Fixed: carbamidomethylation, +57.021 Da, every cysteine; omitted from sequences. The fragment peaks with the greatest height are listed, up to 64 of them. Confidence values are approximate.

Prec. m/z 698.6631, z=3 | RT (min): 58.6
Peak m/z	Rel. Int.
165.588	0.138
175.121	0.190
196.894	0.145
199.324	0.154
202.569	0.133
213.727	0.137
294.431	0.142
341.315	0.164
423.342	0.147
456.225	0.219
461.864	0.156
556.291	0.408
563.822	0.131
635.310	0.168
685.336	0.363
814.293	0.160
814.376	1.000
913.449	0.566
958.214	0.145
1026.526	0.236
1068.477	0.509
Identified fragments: 175.121 = y(1) +R | 556.291 = y(4) +YFA | 685.336 = y(5) +E | 814.376 = y(6) +E | 913.449 = y(7) +V | 1026.526 = y(8) +I | 1068.477 = b(9)
ID: CSSVKYDVEIVEEYFAR - 90%
PTMs: only the fixed ones
Molecular formula: C93H140N22O31S
Mass error: -4.8 ppm
Intensity explained: 60%
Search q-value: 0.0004
Precursor neutral mass: 2092.967 Da
Order not fixed by the main ion series: C1-E9, Y14-A16

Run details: Cleaved with trypsin. The mass spectrometer used was Orbitrap Exploris 480, with HCD as the fragmentation method.